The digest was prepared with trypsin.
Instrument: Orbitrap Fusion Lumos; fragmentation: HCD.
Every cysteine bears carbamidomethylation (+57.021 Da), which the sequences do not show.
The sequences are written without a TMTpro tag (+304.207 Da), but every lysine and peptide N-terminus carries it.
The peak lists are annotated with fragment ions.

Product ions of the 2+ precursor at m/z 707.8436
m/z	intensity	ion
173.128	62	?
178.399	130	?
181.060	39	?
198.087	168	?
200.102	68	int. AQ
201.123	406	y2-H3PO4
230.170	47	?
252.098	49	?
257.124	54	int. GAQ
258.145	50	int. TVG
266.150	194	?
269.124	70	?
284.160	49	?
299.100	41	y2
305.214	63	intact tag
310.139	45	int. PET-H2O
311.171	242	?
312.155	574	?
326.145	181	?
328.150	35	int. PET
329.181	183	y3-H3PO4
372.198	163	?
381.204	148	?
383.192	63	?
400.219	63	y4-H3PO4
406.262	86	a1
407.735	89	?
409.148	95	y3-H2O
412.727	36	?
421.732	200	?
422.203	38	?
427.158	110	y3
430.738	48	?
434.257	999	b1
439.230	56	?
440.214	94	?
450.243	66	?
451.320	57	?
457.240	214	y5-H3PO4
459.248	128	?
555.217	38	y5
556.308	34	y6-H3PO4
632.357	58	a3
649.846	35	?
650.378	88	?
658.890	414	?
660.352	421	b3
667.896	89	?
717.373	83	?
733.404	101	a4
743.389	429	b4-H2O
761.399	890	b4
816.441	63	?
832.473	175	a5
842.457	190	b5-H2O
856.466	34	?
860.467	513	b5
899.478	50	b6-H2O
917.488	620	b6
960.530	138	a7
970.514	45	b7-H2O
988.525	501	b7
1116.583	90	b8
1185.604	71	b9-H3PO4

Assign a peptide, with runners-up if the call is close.
EPETVGAQS(+79.97)I
Confidence: near certain, 99%